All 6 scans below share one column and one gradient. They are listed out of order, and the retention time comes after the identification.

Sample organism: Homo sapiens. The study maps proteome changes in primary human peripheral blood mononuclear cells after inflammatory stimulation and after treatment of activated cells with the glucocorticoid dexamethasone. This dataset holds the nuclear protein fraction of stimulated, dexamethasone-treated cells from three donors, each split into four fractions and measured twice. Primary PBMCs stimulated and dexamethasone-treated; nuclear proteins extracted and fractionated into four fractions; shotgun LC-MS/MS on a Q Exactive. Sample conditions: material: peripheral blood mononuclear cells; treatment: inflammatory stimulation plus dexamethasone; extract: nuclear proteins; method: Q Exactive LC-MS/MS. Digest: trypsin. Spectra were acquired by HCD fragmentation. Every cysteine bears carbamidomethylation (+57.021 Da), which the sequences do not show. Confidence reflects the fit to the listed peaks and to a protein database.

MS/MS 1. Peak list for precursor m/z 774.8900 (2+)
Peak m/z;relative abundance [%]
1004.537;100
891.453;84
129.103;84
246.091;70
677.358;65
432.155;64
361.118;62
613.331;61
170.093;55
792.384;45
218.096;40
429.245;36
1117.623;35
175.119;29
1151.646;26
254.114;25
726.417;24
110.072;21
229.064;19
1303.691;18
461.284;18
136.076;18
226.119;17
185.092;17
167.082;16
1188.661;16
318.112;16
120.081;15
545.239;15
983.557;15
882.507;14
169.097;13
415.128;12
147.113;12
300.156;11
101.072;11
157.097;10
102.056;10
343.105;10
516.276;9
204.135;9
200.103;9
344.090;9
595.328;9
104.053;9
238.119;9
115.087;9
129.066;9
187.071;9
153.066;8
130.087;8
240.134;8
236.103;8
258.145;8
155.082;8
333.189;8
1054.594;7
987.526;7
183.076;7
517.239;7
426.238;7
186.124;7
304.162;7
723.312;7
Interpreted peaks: 102.056 = imm(E), 104.053 = imm(M), 175.119 = y1, 187.071 = internal DA, 218.096 = a2, 229.064 = b2-NH3, 240.134 = internal EK-H2O, 246.091 = b2, 258.145 = internal EK, 300.156 = internal DAI, 318.112 = internal MDA, 333.189 = y3, 343.105 = b3-H2O, 344.090 = b3-NH3, 361.118 = b3, 415.128 = b4-NH3, 432.155 = b4, 461.284 = y4, 545.239 = b5, 677.358 = y6, 792.384 = y7, 891.453 = y8, 1004.537 = y9, 1117.623 = y10, 1188.661 = y11, 1303.691 = y12
Peptide matches:
1) NMDAIIVDSEKTGR | very strong, 99%
Eluted at 53.7 min

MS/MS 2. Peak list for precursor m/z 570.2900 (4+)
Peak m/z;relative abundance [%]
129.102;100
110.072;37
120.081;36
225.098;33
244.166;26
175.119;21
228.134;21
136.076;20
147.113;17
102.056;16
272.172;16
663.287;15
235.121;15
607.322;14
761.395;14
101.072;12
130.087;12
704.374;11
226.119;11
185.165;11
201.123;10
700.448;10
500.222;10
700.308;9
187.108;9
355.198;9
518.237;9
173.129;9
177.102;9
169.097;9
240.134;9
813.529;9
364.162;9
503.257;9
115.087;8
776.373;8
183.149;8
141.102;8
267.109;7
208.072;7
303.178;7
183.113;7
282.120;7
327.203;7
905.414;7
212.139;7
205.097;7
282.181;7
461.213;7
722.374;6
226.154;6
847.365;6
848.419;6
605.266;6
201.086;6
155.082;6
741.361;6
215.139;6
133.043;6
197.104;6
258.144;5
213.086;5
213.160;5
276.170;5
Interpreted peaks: 101.072 = imm(Q), 102.056 = imm(E), 110.072 = imm(H), 120.081 = imm(F), 129.102 = y1-H2O, 130.087 = y1-NH3, 147.113 = y1, 187.108 = y3(2+), 197.104 = a2, 225.098 = b2, 226.154 = y2-H2O, 244.166 = y2, 282.120 = b3, 355.198 = y3-H2O, 364.162 = internal PHE, 461.213 = internal PPHE, 500.222 = b5, 607.322 = y5, 700.308 = b7, 704.374 = y6, 761.395 = y7, 848.419 = y8
Peptide matches:
1) SHGFAAEFKLVDQSGPPHEPK | strong, 90%
Eluted at 65.5 min

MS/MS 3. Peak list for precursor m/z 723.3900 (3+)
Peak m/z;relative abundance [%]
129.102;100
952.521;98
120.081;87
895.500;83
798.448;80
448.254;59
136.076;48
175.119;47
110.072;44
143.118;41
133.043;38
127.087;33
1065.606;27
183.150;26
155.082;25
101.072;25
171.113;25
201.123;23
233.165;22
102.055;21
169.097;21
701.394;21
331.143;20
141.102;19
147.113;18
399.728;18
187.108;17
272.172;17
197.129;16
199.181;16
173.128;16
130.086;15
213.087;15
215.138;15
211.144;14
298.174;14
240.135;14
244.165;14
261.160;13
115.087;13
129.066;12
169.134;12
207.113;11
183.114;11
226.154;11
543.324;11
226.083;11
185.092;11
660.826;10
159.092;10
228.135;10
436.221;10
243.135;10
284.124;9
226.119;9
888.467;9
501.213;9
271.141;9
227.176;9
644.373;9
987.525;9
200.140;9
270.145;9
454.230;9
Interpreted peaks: 133.043 = imm(C(cam)), 143.118 = a2, 171.113 = b2, 175.119 = y1, 272.172 = y2, 298.174 = internal PLS, 331.143 = b3, 399.728 = y8(2+), 448.254 = y9(2+), 501.213 = b5-H2O, 543.324 = y5, 644.373 = y6, 701.394 = y7, 798.448 = y8, 895.500 = y9, 952.521 = y10, 1065.606 = y11
Peptide matches:
1) AVCSTPLSSSLLGPPGTSALPR | strong, 90%
Eluted at 156.2 min

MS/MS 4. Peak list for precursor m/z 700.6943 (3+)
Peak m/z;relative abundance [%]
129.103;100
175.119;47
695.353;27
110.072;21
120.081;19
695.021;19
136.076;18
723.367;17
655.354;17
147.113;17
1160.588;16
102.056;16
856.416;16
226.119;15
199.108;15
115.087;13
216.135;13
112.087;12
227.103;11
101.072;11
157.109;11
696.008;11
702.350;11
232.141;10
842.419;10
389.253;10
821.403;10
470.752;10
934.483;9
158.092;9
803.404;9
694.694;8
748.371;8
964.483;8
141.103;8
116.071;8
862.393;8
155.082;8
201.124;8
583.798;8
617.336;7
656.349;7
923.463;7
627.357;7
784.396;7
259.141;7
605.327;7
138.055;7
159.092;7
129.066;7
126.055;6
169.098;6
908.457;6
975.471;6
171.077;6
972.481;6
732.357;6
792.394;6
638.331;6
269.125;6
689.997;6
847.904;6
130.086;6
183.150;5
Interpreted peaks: 101.072 = imm(Q), 102.056 = imm(E), 112.087 = imm(R-NH3), 157.109 = y1-H2O, 158.092 = y1-NH3, 175.119 = y1, 259.141 = y2-NH3, 389.253 = y3, 470.752 = b7(2+), 583.798 = b9(2+), 605.327 = y5, 627.357 = a5, 638.331 = b5-NH3, 655.354 = b5, 694.694 = precursor-H2O(3+), 695.021 = precursor-NH3(3+), 695.353 = precursor-NH3(3+) isotope, 723.367 = y12(2+), 748.371 = b12(2+), 784.396 = b6, 821.403 = y7, 847.904 = b14-NH3(2+), 856.416 = b14(2+), 908.457 = y15(2+), 923.463 = b7-NH3, 934.483 = y8, 972.481 = y16(2+), 1160.588 = y10
Peptide matches:
1) RQLQEERPELSESELTR | very strong, 99%
Eluted at 36.6 min

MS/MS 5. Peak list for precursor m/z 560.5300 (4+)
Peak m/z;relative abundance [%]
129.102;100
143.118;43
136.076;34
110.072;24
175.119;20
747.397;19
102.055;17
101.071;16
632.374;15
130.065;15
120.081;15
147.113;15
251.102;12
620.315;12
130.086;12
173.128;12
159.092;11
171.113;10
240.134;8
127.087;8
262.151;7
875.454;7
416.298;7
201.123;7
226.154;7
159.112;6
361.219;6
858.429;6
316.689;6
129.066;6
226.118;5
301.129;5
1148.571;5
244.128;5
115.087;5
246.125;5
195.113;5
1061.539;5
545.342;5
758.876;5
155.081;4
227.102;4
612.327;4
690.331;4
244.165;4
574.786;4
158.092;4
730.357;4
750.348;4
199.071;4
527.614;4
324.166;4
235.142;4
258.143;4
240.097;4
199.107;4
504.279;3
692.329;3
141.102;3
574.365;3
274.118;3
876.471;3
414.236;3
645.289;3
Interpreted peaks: 101.071 = imm(Q), 102.055 = imm(E), 129.102 = y1-H2O, 130.086 = y1-NH3, 136.076 = imm(Y), 141.102 = b3-H2O(2+), 143.118 = a2, 147.113 = y1, 159.092 = imm(W), 171.113 = b2, 199.107 = b4-NH3(2+), 316.689 = y5(2+), 414.236 = b4, 416.298 = y3, 545.342 = y4, 574.786 = y9(2+), 632.374 = y5, 690.331 = y16(3+), 747.397 = y6, 758.876 = y12-NH3(2+), 858.429 = y7-NH3, 875.454 = y7, 1061.539 = y8, 1148.571 = y9
Peptide matches:
1) AVKDYEQEKSWQDSERLK | very strong, 99%
Eluted at 21.2 min

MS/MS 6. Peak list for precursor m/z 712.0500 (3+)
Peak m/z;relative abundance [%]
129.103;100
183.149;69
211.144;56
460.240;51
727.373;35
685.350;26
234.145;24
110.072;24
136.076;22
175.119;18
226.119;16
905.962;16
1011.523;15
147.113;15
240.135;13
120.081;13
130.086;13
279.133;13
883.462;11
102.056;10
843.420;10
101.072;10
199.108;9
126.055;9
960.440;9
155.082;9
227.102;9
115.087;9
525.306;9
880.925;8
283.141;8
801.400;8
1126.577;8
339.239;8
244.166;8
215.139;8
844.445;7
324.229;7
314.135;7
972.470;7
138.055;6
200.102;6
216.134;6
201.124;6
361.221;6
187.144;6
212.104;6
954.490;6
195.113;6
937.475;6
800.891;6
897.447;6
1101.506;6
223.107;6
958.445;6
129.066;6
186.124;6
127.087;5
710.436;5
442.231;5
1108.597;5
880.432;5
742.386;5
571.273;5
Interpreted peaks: 101.072 = imm(Q), 102.056 = imm(E), 129.103 = y1-H2O, 130.086 = y1-NH3, 147.113 = y1, 183.149 = a2, 211.144 = b2, 216.134 = y2-H2O, 234.145 = y2, 314.135 = internal PES, 324.229 = b3, 339.239 = internal PLK, 442.231 = y4-H2O, 460.240 = y4, 525.306 = internal PLKAD, 571.273 = y5-NH3, 685.350 = y6, 800.891 = y15(2+), 801.400 = y15(2+) isotope, 843.420 = y8, 897.447 = y17-NH3(2+), 905.962 = y17(2+), 972.470 = y9, 1101.506 = y10
Peptide matches:
1) LPLPLKADGKEEGTPQPESK | very strong, 99%
Eluted at 42.1 min